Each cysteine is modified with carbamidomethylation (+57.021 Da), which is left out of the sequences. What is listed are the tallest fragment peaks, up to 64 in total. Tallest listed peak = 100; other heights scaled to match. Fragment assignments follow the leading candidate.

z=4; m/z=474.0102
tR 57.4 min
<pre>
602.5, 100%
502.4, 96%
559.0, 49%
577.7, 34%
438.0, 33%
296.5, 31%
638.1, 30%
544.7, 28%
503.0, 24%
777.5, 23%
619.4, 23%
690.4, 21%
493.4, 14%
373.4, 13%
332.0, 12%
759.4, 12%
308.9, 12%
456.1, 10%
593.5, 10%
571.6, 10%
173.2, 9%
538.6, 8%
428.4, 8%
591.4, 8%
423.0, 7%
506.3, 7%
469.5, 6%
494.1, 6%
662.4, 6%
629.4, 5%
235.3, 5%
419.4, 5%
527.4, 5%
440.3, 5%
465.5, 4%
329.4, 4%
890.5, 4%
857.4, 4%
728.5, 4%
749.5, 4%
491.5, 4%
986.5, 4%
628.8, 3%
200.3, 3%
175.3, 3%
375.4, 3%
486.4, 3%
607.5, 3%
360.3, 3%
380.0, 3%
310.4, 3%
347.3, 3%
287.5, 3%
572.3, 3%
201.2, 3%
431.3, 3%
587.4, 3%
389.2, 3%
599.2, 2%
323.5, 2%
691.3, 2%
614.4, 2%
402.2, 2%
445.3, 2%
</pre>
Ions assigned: {"y1": 175.3, "y3": 347.3, "y5(2+)": 308.9, "y6(2+)": 373.4, "y7(2+)": 438.0, "y8(2+)": 502.4, "y9(2+)": 559.0, "y10(2+)": 602.5, "y11(2+)": 638.1, "y14(3+)": 544.7, "y15(3+)": 577.7, "b3": 419.4, "b4": 506.3, "b5": 619.4, "b6": 690.4, "b7": 777.5, "b8": 890.5, "y8-H2O(2+)": 493.4, "y10-H2O(2+)": 593.5, "y15-H2O(3+)": 571.6, "b7-H2O": 759.4, "a2": 235.3, "b6 isotope": 691.3}
Best candidate: YVRSLASLEEELRTAR [0.99]
Error: +0.1 ppm
Cleavages seen: 13 of 15
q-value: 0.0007
From protein: Myomesin-2 (MYOM2, A0A6J0SPQ0)
Measured neutral mass: 1892.012 Da
Residues whose order the peaks leave open: L12-R13, T14-A15

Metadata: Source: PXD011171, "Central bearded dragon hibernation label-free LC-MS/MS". The sample was prepared from Pogona vitticeps. Protease for the digest: trypsin. Mass spectrometer used: Orbitrap Fusion Lumos. Fragment m/z values are accurate only to about 0.5.